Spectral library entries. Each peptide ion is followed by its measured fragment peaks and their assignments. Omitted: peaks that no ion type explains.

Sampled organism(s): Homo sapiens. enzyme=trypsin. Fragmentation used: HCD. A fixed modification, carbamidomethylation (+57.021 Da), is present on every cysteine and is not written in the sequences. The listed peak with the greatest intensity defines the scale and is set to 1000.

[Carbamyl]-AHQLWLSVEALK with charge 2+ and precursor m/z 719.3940
BEGIN PEAKS
(147.112 394) <y(1)>
(159.091 130) <imm. W>
(201.123 156) <internal-LS>
(224.114 134) <a(2)>
(229.118 175) <internal-VE>
(242.148 119) <internal-QL>
(252.108 843) <b(2)>
(260.196 348) <y(2)>
(266.124 255) <internal-HQ>
(331.233 274) <y(3)>
(363.140 129) <b(3)-NH3>
(380.167 939) <b(3)>
(387.187 109) <internal-SVEA>
(460.275 239) <y(4)>
(493.250 667) <b(4)>
(559.349 124) <y(5)>
(646.377 463) <y(6)>
(662.376 563) <y(11)++>
(679.324 277) <b(5)>
(710.880 204) <prec-NH3++>
(759.460 542) <y(7)>
(792.414 245) <b(6)>
(861.437 232) <b(7)-H2O>
(879.446 155) <b(7)>
(945.539 1000) <y(8)>
(960.499 122) <b(8)-H2O>
(1058.622 909) <y(9)>
(1107.557 195) <b(9)>
(1168.674 122) <y(10)-H2O>
(1169.659 270) <y(10)-NH3>
(1178.595 139) <b(10)>
(1186.681 635) <y(10)>
END PEAKS
Estimated confidence: 0.99

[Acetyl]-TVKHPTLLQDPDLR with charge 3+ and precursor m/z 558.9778
BEGIN PEAKS
(175.118 174) <y(1)>
(213.086 35) <internal-DP>
(242.149 65) <internal-LQ>
(244.092 69) <internal-QD>
(250.644 193) <y(4)++>
(271.175 37) <y(2)-NH3>
(288.201 923) <y(2)>
(344.691 119) <b(6)-H2O++>
(353.696 112) <b(6)++>
(357.175 38) <internal-LQD>
(363.180 49) <y(6)-H2O++>
(371.228 81) <b(3)>
(401.233 124) <b(7)-H2O++>
(403.228 78) <y(3)>
(410.238 71) <b(7)++>
(480.292 55) <a(4)>
(483.255 34) <y(4)-NH3>
(500.280 1000) <y(4)>
(508.285 200) <b(4)>
(575.314 43) <y(10)-H2O++>
(615.307 385) <y(5)>
(652.849 36) <y(11)++>
(668.360 34) <internal-PTLLQD>
(688.374 75) <b(6)-H2O>
(706.384 97) <b(6)>
(726.339 125) <y(6)-NH3>
(743.364 420) <y(6)>
(791.478 59) <a(7)>
(801.461 183) <b(7)-H2O>
(819.469 368) <b(7)>
(856.447 135) <y(7)>
(932.555 193) <b(8)>
(969.532 55) <y(8)>
(1167.633 159) <y(10)>
(1175.634 36) <b(10)>
END PEAKS
Estimated confidence: 0.95

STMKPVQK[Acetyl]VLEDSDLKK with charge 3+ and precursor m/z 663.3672
BEGIN PEAKS
(126.092 547) <imm. K(ac)-NH3>
(129.103 635) <y(1)-H2O>
(130.087 51) <y(1)-NH3>
(147.113 138) <y(1)>
(161.093 150) <a(2)>
(189.087 209) <b(2)>
(216.099 845) <b(4)-NH3++>
(242.187 142) <internal-LK>
(275.208 55) <y(2)>
(388.293 129) <y(3)>
(463.247 50) <b(8)-NH3++>
(471.757 467) <b(8)++>
(474.255 80) <y(8)++>
(495.294 70) <internal-PVQK[Acetyl]>
(590.352 164) <y(5)>
(644.346 153) <b(6)>
(705.382 326) <y(6)>
(770.937 207) <y(13)++>
(772.400 194) <b(7)>
(816.410 161) <y(7)-H2O>
(834.424 420) <y(7)>
(834.988 58) <y(14)++>
(900.497 73) <y(15)++>
(942.513 317) <b(8)>
(947.507 1000) <y(8)>
(1041.583 77) <b(9)>
(1046.578 320) <y(9)>
END PEAKS
Estimated confidence: 0.99